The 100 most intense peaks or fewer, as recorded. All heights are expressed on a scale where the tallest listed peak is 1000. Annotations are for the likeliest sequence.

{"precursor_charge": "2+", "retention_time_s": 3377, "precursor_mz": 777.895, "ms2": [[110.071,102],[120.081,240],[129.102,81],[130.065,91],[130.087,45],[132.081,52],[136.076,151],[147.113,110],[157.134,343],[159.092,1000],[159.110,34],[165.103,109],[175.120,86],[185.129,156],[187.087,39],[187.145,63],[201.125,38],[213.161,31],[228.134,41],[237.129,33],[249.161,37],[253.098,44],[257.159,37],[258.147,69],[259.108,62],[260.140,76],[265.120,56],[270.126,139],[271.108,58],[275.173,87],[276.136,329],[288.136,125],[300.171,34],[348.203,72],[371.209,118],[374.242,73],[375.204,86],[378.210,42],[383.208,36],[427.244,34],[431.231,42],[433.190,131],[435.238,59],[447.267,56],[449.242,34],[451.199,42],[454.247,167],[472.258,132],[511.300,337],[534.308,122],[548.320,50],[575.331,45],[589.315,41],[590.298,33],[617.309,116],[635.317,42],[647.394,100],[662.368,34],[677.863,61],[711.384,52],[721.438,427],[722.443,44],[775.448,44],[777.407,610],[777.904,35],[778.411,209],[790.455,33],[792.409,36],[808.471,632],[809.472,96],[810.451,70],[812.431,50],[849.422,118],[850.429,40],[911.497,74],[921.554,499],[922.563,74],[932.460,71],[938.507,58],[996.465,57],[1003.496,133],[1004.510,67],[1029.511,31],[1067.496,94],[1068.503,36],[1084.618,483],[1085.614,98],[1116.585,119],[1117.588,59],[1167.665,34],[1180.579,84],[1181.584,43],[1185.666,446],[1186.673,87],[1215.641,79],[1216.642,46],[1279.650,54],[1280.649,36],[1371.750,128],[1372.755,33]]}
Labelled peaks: y1 +R 175.120, y7 792.409, y8 +G 849.422, y9 +M(ox) 996.465, y10 +A 1067.496, y11 +L 1180.579, y12 +V 1279.650, b2 +FQ 276.136, b3 +V 375.204, y9-CH4SO 932.460, y10-CH4SO 1003.496, y11-CH4SO 1116.585, b2-NH3 259.108, immonium F 120.081, y8 isotope 850.429, y10 isotope 1068.503, y11-CH4SO isotope 1117.588, y11 isotope 1181.584, y12 isotope 1280.649
Potential peptides:
  FQVLAM(ox)GGNELGFR: 0.90
PTMs: oxidation on M6; Formula: C69H107N19O20S; Theoretical neutral mass: 1553.7660 Da; Share of listed intensity explained: 15%; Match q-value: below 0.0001; Protein: Uncharacterized mitochondrial carrier YPR011C (YPR011C, Q12251); Protein's organism: Saccharomyces cerevisiae

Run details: The material is from Saccharomyces cerevisiae. Recorded for this sample: material: mitochondria; genotype: wild type; method: Orbitrap Exploris 480, DDA positive mode. Protein cleavage by trypsin. Fragmented using HCD.